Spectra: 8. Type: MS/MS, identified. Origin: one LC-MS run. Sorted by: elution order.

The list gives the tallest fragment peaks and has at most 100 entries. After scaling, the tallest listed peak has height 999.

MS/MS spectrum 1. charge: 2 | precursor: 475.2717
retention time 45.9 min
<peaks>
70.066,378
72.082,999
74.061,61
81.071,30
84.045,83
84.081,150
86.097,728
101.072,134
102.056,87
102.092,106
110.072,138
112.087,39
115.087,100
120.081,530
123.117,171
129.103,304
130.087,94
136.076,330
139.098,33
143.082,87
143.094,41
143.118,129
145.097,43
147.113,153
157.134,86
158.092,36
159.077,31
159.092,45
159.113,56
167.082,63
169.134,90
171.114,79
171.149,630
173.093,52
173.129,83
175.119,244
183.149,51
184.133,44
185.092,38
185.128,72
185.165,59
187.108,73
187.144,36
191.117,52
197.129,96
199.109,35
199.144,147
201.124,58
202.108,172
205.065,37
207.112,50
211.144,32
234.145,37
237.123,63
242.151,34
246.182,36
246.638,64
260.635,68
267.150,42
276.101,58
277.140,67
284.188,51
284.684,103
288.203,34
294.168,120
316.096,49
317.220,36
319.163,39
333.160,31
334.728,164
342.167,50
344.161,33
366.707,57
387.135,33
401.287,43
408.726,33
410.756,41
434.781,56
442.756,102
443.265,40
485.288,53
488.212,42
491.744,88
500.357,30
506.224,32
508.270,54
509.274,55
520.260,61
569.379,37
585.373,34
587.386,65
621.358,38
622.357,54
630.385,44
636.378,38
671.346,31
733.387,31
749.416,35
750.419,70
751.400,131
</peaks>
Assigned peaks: 147.11 -> y1+ +K; 246.18 -> y2+ +V; 317.22 -> y3+ +A; 636.38 -> y6+ +AFT; 751.40 -> y7+ +D; 199.14 -> b2+ +VV; 129.10 -> y1-H2O+; 130.09 -> y1-NH3+; 201.12 -> y4-NH3++; 733.39 -> y7-H2O+; 171.15 -> a2+; 72.08 -> imm. V; 74.06 -> imm. T; 84.08 -> imm. K-NH3; 120.08 -> imm. F
Interpretation: VVDAFTAVK (confidence 99%)
PTMs: none | Mass error: +0.9 ppm | From protein: Similar to Chalcone Isomerase (CHI, D7G2G9) | Observed mass: 948.529 Da

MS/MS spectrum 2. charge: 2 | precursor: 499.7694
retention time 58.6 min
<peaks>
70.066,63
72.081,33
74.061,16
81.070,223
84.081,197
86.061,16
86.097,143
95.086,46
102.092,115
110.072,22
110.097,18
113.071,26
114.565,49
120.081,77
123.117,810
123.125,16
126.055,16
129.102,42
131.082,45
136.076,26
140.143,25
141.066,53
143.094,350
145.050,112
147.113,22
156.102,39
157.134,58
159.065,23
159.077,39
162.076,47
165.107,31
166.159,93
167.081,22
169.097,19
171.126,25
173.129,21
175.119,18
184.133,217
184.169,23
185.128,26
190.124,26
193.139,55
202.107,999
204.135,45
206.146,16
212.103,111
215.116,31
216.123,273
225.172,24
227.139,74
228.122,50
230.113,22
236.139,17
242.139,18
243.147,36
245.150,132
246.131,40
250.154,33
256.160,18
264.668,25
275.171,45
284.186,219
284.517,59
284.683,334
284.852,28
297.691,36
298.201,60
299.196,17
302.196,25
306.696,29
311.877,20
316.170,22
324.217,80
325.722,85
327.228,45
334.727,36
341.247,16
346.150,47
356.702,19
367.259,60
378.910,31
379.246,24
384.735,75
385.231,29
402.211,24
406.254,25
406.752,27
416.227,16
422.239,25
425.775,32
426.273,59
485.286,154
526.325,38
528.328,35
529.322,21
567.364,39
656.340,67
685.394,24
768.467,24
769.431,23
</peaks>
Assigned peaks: 147.11 -> y1+ +K; 204.14 -> y2+ +G; 275.17 -> y3+ +A; 422.24 -> y4+ +F; 656.34 -> y6+ +SF; 769.43 -> y7+ +I; 159.08 -> b2+ +GT; 230.11 -> b3+ +A; 129.10 -> y1-H2O+; 141.07 -> b2-H2O+; 212.10 -> b3-H2O+; 131.08 -> a2+; 74.06 -> imm. T; 84.08 -> imm. K-NH3; 86.10 -> imm. L/I; 120.08 -> imm. F
Interpretation: GTAISFFAGK (confidence 90%)
PTMs: none | Mass error: +1.0 ppm | From protein: RNA helicase (Esi_0007_0206, D8LRW1) | Observed mass: 997.524 Da

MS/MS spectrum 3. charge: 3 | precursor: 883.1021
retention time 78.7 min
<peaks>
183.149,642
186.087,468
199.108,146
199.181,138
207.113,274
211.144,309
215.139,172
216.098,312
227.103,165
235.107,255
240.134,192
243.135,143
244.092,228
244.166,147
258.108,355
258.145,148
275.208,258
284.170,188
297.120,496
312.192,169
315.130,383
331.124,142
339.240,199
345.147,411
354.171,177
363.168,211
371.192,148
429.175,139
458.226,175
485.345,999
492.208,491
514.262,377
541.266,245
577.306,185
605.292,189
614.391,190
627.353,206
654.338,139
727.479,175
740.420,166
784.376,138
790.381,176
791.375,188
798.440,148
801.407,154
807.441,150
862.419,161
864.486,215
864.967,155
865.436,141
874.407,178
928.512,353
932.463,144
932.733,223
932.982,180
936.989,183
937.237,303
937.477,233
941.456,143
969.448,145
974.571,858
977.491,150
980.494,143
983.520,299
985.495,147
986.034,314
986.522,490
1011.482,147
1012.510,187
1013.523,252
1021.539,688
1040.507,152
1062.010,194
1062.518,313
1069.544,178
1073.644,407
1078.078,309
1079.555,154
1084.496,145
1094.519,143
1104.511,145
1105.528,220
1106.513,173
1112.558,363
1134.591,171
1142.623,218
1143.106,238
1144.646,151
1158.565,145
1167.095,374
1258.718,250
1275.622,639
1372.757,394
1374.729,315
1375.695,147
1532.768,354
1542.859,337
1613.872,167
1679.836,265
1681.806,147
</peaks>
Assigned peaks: 284.17 -> y2+ +HK; 207.11 -> y3++ +E; 514.26 -> y4+ +T; 627.35 -> y5+ +I; 740.42 -> y6+ +L; 983.52 -> y8+ +NE; 1112.56 -> y9+ +E; 1275.62 -> y10+ +Y; 1532.77 -> y13+ +GTV; 1679.84 -> y14+ +F; 1011.48 -> y18++; 1062.01 -> y19++ +T; 1167.10 -> y21++ +PI; 315.13 -> b3+ +EGQ; 1158.57 -> y21-NH3++; 297.12 -> b3-H2O+; 1062.52 -> y19++ isotope
Interpretation: EGQPITGGDIFGTVYENELITEHK (confidence 99%)
PTMs: none | Mass error: +1.2 ppm | From protein: H(+)-transporting two-sector ATPase (Esi_0165_0035, D8LGA9) | Observed mass: 2646.284 Da

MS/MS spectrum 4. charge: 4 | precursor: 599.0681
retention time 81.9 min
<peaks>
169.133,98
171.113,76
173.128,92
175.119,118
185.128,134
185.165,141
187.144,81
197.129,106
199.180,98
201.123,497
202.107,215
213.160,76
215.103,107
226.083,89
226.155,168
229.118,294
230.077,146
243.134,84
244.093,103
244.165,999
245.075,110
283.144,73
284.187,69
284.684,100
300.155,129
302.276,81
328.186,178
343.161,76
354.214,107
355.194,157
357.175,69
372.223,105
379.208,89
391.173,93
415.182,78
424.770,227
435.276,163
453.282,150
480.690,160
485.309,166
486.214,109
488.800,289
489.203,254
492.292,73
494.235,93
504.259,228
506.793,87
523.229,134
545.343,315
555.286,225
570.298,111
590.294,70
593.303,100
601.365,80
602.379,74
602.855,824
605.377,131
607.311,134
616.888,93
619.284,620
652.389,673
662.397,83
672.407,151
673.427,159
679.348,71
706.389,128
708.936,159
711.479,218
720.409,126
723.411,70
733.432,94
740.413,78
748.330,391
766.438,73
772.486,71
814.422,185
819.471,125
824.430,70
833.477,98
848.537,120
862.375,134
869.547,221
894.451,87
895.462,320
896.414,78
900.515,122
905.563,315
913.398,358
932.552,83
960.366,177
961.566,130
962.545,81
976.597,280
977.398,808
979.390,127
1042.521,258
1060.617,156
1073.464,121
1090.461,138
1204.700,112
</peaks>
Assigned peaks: 244.17 -> y2+ +PK; 372.22 -> y3+ +Q; 485.31 -> y4+ +L; 711.48 -> y6+ +IL; 848.54 -> y7+ +H; 424.77 -> y7++; 905.56 -> y8+ +G; 453.28 -> y8++; 976.60 -> y9+ +A; 488.80 -> y9++; 545.34 -> y10++ +I; 1204.70 -> y11+ +D; 602.86 -> y11++; 652.39 -> y12++ +V; 708.94 -> y13++ +L; 766.44 -> y14++ +D; 391.17 -> b3+ +M[Oxidation]RS; 504.26 -> b4+ +L; 619.28 -> b5+ +D; 748.33 -> b6+ +E; 862.38 -> b7+ +N; 977.40 -> b8+ +D; 489.20 -> b8++; 226.16 -> y2-H2O+; 354.21 -> y3-H2O+; 355.19 -> y3-NH3+; 555.29 -> b5-CH4SO+; 913.40 -> b8-CH4SO+; 960.37 -> b8-NH3+; 480.69 -> b8-NH3++; 1073.46 -> b9-NH3+; 173.13 -> internal-SL-CO; 185.13 -> internal-IA; 185.17 -> internal-LV-CO; 201.12 -> internal-SL; 213.16 -> internal-LV; 215.10 -> internal-VD; 226.08 -> internal-EN-H2O; 229.12 -> internal-LD; 230.08 -> internal-ND; 244.09 -> internal-EN; 245.08 -> internal-DE; 300.16 -> internal-DIA; 328.19 -> internal-DLV; 343.16 -> internal-NDL; 357.18 -> internal-DIAG; 379.21 -> internal-IAGH
Interpretation: M[Oxidation]RSLDENDLVDIAGHILLQPK (confidence 99%)
PTMs: oxidation on M1 | Mass error: +0.5 ppm | From protein: Photosystem II extrinsic protein V (psbV, D1J771) | Observed mass: 2392.243 Da

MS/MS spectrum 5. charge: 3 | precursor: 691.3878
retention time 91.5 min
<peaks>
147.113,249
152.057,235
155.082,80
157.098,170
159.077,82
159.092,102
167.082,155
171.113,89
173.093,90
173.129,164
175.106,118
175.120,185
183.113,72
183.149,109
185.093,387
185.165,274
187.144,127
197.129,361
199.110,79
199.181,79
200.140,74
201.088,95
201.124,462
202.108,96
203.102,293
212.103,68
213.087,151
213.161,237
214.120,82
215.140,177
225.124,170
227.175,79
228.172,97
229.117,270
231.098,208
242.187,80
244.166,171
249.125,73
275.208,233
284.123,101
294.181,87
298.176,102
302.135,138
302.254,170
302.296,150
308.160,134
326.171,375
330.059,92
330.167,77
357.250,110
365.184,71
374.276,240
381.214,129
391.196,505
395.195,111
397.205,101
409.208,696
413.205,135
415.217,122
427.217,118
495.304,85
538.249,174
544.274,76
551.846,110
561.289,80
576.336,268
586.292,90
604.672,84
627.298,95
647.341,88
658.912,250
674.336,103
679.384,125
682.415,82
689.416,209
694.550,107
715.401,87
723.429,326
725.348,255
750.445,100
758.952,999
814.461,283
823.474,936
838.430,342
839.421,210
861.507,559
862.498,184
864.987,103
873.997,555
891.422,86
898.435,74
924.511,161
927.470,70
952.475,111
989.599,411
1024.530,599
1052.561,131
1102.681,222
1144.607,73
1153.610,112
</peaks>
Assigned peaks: 147.11 -> y1+ +K; 275.21 -> y2+ +K; 374.28 -> y3+ +V; 576.34 -> y5+ +SD; 689.42 -> y6+ +I; 861.51 -> y8+ +TA; 989.60 -> y9+ +K; 495.30 -> y9++; 1102.68 -> y10+ +L; 551.85 -> y10++; 658.91 -> y12++ +TI; 723.43 -> y13++ +E; 758.95 -> y14++ +A; 823.47 -> y15++ +E; 874.00 -> y16++ +T; 225.12 -> b2+ +[Gln->pyro-Glu]-QL; 326.17 -> b3+ +T; 427.22 -> b4+ +T; 627.30 -> b6+ +EA; 357.25 -> y3-NH3+; 750.45 -> y14-NH3++; 814.46 -> y15-H2O++; 864.99 -> y16-H2O++; 308.16 -> b3-H2O+; 409.21 -> b4-H2O+; 538.25 -> b5-H2O+; 197.13 -> a2+; 298.18 -> a3+; 155.08 -> internal-TA-H2O; 173.09 -> internal-TA; 173.13 -> internal-IS-CO; 175.11 -> internal-TT-CO; 183.11 -> internal-IS-H2O; 185.09 -> internal-TT-H2O; 187.14 -> internal-LT-CO; 199.18 -> internal-IL-CO; 201.09 -> internal-EA; 201.12 -> internal-IS; 203.10 -> internal-TT; 213.09 -> internal-TE-H2O; 215.14 -> internal-LT; 227.18 -> internal-IL; 228.17 -> internal-VK; 231.10 -> internal-TE; 242.19 -> internal-LK; 284.12 -> internal-TEA-H2O; 302.14 -> internal-TEA; 415.22 -> internal-AETI
Interpretation: [Gln->pyro-Glu]-QLTTEAETILKTAISDVKK (confidence 99%)
PTMs: cyclisation to pyroglutamate on the N-terminus | Mass error: +0.2 ppm | From protein: ATP synthase subunit alpha, chloroplastic (atpA, D1J797) | Observed mass: 2071.142 Da

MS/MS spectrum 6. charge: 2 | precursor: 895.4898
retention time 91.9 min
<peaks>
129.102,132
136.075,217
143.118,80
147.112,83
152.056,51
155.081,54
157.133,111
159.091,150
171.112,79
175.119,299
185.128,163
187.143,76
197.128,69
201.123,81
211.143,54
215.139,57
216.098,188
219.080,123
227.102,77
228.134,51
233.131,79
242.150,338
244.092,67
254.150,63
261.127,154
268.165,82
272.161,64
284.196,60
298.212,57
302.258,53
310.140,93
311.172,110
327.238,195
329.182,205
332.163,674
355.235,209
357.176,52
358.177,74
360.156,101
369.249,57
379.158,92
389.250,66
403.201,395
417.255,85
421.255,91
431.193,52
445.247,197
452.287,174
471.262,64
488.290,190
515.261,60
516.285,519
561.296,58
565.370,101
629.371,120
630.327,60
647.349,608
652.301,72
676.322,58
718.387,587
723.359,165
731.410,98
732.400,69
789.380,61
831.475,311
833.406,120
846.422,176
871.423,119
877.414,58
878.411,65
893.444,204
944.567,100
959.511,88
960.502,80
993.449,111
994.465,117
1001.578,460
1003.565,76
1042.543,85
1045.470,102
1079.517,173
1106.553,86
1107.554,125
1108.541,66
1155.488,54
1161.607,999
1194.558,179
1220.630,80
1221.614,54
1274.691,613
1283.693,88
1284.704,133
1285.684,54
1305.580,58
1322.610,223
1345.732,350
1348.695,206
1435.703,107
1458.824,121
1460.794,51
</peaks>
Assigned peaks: 175.12 -> y1+ +R; 421.26 -> y3+ +FV; 647.35 -> y5+ +PE; 718.39 -> y6+ +A; 831.48 -> y7+ +I; 944.57 -> y8+ +L; 1001.58 -> y9+ +G; 1161.61 -> y10+ +C[Carbamidomethyl]; 1274.69 -> y11+ +I; 1345.73 -> y12+ +A; 1458.82 -> y13+ +L; 185.13 -> b2+ +IA; 332.16 -> b3+ +M[Oxidation]; 445.25 -> b4+ +L; 516.29 -> b5+ +A; 629.37 -> b6+ +I; 846.42 -> b8+ +C[Carbamidomethyl]G; 959.51 -> b9+ +L; 630.33 -> y5-NH3+; 268.17 -> b3-CH4SO+; 452.29 -> b5-CH4SO+; 565.37 -> b6-CH4SO+; 157.13 -> a2+; 417.26 -> a4+; 488.29 -> a5+; 143.12 -> internal-GL-CO; 171.11 -> internal-GL; 219.08 -> internal-AM[Oxidation]; 227.10 -> internal-PE; 233.13 -> internal-M[Oxidation]L-CO; 261.13 -> internal-M[Oxidation]L; 284.20 -> internal-GLI; 298.21 -> internal-LAI; 403.20 -> internal-AM[Oxidation]LA
Interpretation: IAM[Oxidation]LAIC[Carbamidomethyl]GLIAPEFVR (confidence 99%)
PTMs: oxidation on M3 and carbamidomethylation on C7 | Mass error: +1.1 ppm | From protein: Light harvesting complex protein (LHCP30, D7FQJ9) | Observed mass: 1788.965 Da
Apparently also in the isolation window: ALGLIQDWGIAFQSDR/2 at m/z 895.47, with 242.15 -> b3+; 355.24 -> b4+; 652.30 -> y5+; 893.44 -> y8+; 1194.56 -> y10+; 1322.61 -> y11+; 1435.70 -> y12+

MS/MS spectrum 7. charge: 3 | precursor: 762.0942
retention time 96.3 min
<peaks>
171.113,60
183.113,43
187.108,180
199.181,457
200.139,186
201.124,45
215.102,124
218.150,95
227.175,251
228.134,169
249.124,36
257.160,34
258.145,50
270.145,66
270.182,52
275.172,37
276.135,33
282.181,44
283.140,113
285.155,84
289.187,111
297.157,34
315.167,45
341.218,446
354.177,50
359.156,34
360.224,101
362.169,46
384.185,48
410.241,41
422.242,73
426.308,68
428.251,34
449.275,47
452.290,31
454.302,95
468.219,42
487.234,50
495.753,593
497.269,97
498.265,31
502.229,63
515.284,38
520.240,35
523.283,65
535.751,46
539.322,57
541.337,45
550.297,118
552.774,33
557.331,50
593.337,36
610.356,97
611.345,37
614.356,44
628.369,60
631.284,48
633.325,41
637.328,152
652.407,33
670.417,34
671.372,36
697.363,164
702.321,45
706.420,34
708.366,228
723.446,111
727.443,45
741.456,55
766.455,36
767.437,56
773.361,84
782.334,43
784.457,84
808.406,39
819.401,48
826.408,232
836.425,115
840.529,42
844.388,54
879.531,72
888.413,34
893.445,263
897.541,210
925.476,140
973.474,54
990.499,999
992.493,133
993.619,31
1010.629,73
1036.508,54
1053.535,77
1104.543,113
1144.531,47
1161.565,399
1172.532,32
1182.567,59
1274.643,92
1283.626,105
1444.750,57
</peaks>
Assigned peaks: 218.15 -> y2+ +AK; 289.19 -> y3+ +A; 360.22 -> y4+ +A; 523.28 -> y5+ +Y; 637.33 -> y6+ +N; 708.37 -> y7+ +A; 836.43 -> y8+ +Q; 893.45 -> y9+ +G; 990.50 -> y10+ +P; 495.75 -> y10++; 1104.54 -> y11+ +N; 552.77 -> y11++; 1161.57 -> y12+ +G; 1274.64 -> y13+ +I; 1444.75 -> y15+ +GL; 227.18 -> b2+ +II; 341.22 -> b3+ +N; 454.30 -> b4+ +I; 541.34 -> b5+ +S; 628.37 -> b6+ +S; 741.46 -> b7+ +I; 897.54 -> b9+ +VG; 1010.63 -> b10+ +L; 200.14 -> y2-H2O+; 201.12 -> y2-NH3+; 819.40 -> y8-NH3+; 973.47 -> y10-NH3+; 487.23 -> y10-NH3++; 1144.53 -> y12-NH3+; 610.36 -> b6-H2O+; 611.35 -> b6-NH3+; 723.45 -> b7-H2O+; 879.53 -> b9-H2O+; 199.18 -> a2+; 426.31 -> a4+; 171.11 -> internal-GL; 228.13 -> internal-IN; 270.18 -> internal-IVG; 283.14 -> internal-PGQ; 285.16 -> internal-IGN; 297.16 -> internal-NIS-H2O; 315.17 -> internal-NIS; 354.18 -> internal-PGQA; 428.25 -> internal-INIS; 468.22 -> internal-PGQAN; 631.28 -> internal-PGQANY
Interpretation: IINISSIVGLIGNPGQANYAAAK (confidence 99%)
PTMs: none | Mass error: +0.9 ppm | From protein: 3-oxoacyl-[acyl-carrier-protein] reductase (Esi_0002_0211, D7FQ82) | Observed mass: 2283.261 Da

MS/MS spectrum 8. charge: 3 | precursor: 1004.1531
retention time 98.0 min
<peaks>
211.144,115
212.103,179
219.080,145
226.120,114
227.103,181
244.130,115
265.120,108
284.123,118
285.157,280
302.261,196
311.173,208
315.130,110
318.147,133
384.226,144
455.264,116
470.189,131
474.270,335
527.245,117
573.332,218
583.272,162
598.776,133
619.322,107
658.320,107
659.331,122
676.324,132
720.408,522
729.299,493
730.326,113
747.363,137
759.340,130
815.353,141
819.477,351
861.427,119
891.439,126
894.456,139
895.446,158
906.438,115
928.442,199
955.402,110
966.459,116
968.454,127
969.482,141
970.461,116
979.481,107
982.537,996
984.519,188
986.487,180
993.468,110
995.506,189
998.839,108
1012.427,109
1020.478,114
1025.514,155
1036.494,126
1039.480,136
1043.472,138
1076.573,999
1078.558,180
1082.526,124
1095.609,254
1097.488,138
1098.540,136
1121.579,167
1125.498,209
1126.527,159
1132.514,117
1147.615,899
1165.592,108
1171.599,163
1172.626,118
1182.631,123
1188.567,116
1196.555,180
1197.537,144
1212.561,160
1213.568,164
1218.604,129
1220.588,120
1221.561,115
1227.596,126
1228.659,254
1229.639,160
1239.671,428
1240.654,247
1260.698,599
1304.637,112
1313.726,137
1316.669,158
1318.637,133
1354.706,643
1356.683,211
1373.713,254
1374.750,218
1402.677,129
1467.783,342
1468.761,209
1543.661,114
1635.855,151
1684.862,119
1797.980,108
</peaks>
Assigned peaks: 474.27 -> y4+; 573.33 -> y5+ +V; 720.41 -> y6+ +F; 819.48 -> y7+ +V; 982.54 -> y8+ +Y; 1095.61 -> y9+ +I; 1182.63 -> y10+ +S; 1239.67 -> y11+ +G; 1354.71 -> y12+ +D; 1467.78 -> y13+ +I; 729.30 -> b7+; 955.40 -> b9+ +PE; 1012.43 -> b10+ +G; 1125.50 -> b11+ +L; 1196.56 -> b12+ +A; 598.78 -> b12++; 1543.66 -> b15+ +M[Oxidation]AE; 284.12 -> internal-GPE
Interpretation: SDDKGPEPEGLAM[Oxidation]AEIDGSIYVFVGLER (confidence 99%)
PTMs: oxidation on M13 | Mass error: +3.2 ppm | From protein: Alkaline phosphatase (Esi_0016_0048, D7FLI4) | Observed mass: 3009.437 Da

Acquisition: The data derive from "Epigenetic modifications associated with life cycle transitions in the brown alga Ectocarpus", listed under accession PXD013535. The sample is from Ectocarpus siliculosus. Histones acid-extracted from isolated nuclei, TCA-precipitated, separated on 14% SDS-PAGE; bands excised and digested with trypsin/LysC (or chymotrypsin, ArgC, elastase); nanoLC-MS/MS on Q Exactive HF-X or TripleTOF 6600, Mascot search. The sample: strain: Ec32; material: histones from isolated nuclei; extract: acid-extracted histones, SDS-PAGE gel band, protease digest. Peptides were produced with trypsin as the protease. Tandem mass spectra were obtained on Q Exactive HF-X by means of HCD fragmentation.